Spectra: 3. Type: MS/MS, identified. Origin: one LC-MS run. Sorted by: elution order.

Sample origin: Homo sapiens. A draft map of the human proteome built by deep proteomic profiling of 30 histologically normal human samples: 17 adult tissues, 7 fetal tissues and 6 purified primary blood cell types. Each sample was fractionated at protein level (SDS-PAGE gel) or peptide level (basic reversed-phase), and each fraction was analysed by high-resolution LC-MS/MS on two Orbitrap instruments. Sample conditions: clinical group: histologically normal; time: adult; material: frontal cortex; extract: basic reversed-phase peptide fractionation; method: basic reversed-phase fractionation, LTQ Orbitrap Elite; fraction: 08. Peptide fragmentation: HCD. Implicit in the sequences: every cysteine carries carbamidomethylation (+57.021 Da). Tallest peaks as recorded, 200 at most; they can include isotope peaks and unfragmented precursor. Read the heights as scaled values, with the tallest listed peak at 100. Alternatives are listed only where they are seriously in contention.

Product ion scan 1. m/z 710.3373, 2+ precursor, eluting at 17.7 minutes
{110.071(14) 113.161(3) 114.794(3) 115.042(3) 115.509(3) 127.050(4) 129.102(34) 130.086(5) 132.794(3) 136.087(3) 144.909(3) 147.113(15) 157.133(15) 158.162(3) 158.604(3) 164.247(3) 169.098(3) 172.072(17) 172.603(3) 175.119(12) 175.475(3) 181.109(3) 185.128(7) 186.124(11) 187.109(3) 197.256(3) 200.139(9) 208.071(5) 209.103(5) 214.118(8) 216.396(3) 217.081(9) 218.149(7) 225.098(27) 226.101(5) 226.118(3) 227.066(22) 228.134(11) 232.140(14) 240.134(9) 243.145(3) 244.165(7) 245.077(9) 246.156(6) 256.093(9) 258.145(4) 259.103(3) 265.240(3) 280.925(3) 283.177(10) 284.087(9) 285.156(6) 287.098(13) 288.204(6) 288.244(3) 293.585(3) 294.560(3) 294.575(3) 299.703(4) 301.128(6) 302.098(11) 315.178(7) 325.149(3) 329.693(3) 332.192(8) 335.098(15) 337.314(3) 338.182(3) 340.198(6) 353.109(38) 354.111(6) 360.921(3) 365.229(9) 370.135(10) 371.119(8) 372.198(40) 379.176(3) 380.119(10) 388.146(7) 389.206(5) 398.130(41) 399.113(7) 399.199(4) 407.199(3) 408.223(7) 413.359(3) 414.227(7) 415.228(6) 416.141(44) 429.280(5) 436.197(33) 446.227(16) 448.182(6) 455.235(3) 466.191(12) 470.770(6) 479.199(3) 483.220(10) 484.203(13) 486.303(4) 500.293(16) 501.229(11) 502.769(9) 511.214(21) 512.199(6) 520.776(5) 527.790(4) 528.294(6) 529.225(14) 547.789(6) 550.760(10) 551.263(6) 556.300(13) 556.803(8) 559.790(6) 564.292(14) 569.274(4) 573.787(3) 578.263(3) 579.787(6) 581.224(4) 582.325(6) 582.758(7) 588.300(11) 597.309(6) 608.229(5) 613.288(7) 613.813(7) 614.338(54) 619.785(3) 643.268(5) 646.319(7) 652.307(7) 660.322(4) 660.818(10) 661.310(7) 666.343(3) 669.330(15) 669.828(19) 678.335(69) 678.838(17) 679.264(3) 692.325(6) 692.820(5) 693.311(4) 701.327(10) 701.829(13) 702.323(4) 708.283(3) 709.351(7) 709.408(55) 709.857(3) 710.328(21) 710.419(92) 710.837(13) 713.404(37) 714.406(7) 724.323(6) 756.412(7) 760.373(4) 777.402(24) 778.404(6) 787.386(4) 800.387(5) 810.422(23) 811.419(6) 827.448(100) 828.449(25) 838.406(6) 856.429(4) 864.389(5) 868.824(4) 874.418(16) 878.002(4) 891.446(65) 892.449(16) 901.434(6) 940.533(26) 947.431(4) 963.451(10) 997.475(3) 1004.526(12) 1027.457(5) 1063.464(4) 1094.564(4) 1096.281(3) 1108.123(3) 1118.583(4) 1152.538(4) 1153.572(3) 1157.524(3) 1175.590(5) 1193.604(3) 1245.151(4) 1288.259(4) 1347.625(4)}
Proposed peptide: EDGNINVNKGM[Oxidation]GR (prob. 99%)
From protein: Dihydropyrimidinase-related protein 1 (CRMP1, Q14194)
Residues: 455-467
Ions assigned: 827.448 -> y8-CH4SO | 678.335 -> y6 | 891.446 -> y8 | 614.338 -> y6-CH4SO | 416.141 -> b4 | 398.130 -> b4-H2O | 372.198 -> y4-CH4SO | 713.404 -> y7-CH4SO | 436.197 -> y4 | 940.533 -> y9-CH4SO | 828.449 -> y8-CH4SO M+1 | 777.402 -> y7 | 227.066 -> b2-H2O | 511.214 -> b5-H2O | 446.227 -> y8^2+ | 500.293 -> y5-CH4SO | 874.418 -> y8-NH3 | 892.449 -> y8 M+1 | 564.292 -> y5 | 232.140 -> y2 | 529.225 -> b5 | 556.300 -> y11-CH4SO^2+ | 287.098 -> DGN internal | 701.829 -> p-NH3^2+ | 175.119 -> y1 | 1004.526 -> y9 | 302.098 -> b3 | 501.229 -> a5 | 588.300 -> y11^2+ | 701.327 -> p-H2O^2+ | 502.769 -> y9^2+ | 217.081 -> a2 | 284.087 -> b3-H2O | 245.077 -> b2 | 556.803 -> y11-CH4SO^2+ M+1 | 714.406 -> y7-CH4SO M+1 | 661.310 -> y6-NH3 | 399.113 -> b4-NH3 | 388.146 -> a4 | 315.178 -> y3-CH4SO | 414.227 -> y8-CH4SO^2+ | 470.770 -> y9-CH4SO^2+ | 512.199 -> b5-NH3 | 778.404 -> y7 M+1 | 559.790 -> y10^2+ | 579.787 -> y11-NH3^2+ | 285.156 -> GNI internal | 724.323 -> b7-H2O | 389.206 -> y7^2+ | 1175.590 -> y11 | 643.268 -> b6 | 527.790 -> y10-CH4SO^2+ | 760.373 -> y7-NH3 | 399.199 -> GNIN internal | 379.176 -> y3

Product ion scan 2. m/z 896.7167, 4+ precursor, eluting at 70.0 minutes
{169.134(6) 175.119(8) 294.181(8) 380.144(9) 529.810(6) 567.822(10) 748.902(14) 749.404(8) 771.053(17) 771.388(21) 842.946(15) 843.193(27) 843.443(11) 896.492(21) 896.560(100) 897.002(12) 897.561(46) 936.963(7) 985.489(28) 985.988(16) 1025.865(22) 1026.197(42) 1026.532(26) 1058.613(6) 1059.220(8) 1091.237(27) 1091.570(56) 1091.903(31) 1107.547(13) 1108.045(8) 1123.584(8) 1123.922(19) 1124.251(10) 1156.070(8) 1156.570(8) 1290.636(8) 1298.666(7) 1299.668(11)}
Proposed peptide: SGAPPVPFRPGPLPPFPSSSDSFGAPPQVPSRPTR (prob. 90%)
From protein: Dynamin-3 (DNM3, Q9UQ16)
Residues: 806-840
Ions assigned: 1091.570 -> y31^3+ M+1 | 1026.197 -> y29^3+ M+1 | 1091.903 -> y31^3+ M+2 | 985.489 -> y19^2+ | 843.193 -> y32^4+ M+1 | 1091.237 -> y31^3+ | 1026.532 -> y29^3+ M+2 | 1025.865 -> y29^3+ | 771.388 -> y22^3+ M+1 | 1123.922 -> y32^3+ M+1 | 771.053 -> y22^3+ | 985.988 -> y19^2+ M+1 | 842.946 -> y32^4+ | 748.902 -> y14^2+ | 1107.547 -> y21^2+ | 843.443 -> y32^4+ M+2 | 1124.251 -> y32^3+ M+2 | 567.822 -> y10^2+ | 1108.045 -> y21^2+ M+1 | 294.181 -> PPV internal | 175.119 -> y1 | 1156.570 -> y22^2+ M+1 | 749.404 -> y14^2+ M+1 | 1156.070 -> y22^2+ | 1123.584 -> y32^3+ | 936.963 -> y18^2+

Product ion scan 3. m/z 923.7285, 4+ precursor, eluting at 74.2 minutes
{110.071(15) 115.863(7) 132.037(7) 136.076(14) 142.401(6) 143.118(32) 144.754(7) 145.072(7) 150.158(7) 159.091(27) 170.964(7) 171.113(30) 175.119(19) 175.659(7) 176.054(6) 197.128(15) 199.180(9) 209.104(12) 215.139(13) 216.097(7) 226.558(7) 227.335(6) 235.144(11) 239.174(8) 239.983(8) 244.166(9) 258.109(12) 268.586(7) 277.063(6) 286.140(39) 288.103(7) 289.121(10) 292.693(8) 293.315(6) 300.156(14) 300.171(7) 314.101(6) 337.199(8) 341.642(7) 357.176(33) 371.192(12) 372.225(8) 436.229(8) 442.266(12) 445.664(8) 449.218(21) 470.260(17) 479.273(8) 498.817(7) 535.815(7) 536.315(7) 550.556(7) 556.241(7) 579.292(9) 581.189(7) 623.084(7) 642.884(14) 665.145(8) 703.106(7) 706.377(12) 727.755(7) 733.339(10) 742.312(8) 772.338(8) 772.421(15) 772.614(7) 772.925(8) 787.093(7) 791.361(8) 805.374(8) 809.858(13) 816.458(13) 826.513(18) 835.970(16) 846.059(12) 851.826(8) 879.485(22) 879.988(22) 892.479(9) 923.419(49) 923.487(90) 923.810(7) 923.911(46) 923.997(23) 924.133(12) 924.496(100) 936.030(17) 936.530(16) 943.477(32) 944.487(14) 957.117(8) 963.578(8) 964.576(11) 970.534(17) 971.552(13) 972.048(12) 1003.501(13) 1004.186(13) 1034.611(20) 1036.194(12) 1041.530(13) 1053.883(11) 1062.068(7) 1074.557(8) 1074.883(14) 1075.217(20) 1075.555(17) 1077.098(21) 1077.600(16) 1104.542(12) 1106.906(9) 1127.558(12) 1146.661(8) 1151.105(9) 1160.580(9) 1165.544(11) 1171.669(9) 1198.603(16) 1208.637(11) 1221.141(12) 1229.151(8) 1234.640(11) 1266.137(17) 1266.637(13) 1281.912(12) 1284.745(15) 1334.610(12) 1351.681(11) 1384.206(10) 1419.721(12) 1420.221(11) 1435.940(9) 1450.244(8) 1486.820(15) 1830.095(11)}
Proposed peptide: VADALTNAVAHVDDM[Oxidation]PNALSALSDLHAHKLRVDPV (prob. 90%)
From protein: Hemoglobin subunit alpha (HBA1, P69905)
Residues: 63-97
Ions assigned: 286.140 -> b3 | 357.176 -> b4 | 143.118 -> a2 | 171.113 -> b2 | 879.485 -> y16^2+ | 879.988 -> y16^2+ M+1 | 1077.098 -> y20^2+ | 1034.611 -> y9 | 826.513 -> y7 | 936.030 -> y17^2+ | 470.260 -> b5 | 936.530 -> y17^2+ M+1 | 1077.600 -> y20^2+ M+1 | 835.970 -> y15^2+ | 110.071 -> H immonium | 197.128 -> y2-H2O | 1486.820 -> y13 | 1284.745 -> y11 | 642.884 -> y11^2+ | 300.156 -> DAL internal | 971.552 -> y18^2+ | 215.139 -> y2 | 442.266 -> a5 | 972.048 -> y18^2+ M+1 | 371.192 -> ADAL internal | 258.109 -> ADA internal | 1171.669 -> y10 | 337.199 -> AHK internal | 963.578 -> y8